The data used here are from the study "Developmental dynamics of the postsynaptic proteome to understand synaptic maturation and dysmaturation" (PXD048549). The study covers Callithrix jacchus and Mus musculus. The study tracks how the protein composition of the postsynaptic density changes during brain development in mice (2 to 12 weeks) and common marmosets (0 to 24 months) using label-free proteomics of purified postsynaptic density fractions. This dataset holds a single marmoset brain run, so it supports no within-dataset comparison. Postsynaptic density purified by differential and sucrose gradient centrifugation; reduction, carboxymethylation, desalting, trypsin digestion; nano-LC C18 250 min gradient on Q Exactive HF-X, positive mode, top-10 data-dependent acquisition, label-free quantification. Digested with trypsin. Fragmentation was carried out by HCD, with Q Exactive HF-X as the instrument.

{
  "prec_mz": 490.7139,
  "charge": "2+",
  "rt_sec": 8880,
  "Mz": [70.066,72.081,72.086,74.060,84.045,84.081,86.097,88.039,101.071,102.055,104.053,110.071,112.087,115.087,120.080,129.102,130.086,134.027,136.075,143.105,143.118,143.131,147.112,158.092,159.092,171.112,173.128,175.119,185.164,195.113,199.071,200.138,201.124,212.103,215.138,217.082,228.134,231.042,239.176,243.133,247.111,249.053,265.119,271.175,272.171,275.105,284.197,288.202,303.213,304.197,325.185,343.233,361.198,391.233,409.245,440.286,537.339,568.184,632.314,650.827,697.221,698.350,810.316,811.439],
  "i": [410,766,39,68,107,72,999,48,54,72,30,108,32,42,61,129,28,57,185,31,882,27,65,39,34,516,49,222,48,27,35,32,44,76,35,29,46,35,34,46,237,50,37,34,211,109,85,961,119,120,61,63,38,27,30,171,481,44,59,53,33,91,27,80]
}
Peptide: GLLEC[Carboxymethyl]C[Carboxymethyl]AR
ID confidence: 95%
Runners-up: none in contention
Molecular formula: C38H65N11O15S2
Calculated mass: 979.4103 Da
Error: +3.0 ppm
Intensity explained: 34%
Order taken from the database: G1-L2, C5-A7
Identified fragments: 175.12: y1, 568.18: y4, 697.22: y5, 810.32: y6, 171.11: b2, 284.20: b3, 158.09: y1-NH3, 143.12: a2, 84.05: immonium E-H2O, 86.10: immonium L/I, 102.06: immonium E, 112.09: immonium R-NH3
Likely interfering peptide: AVLC[Carboxymethyl]PPPVK, charge 2, m/z 491.28; its peaks: 147.11: y1, 343.23: y3, 440.29: y4, 537.34: y5, 698.35: y6, 811.44: y7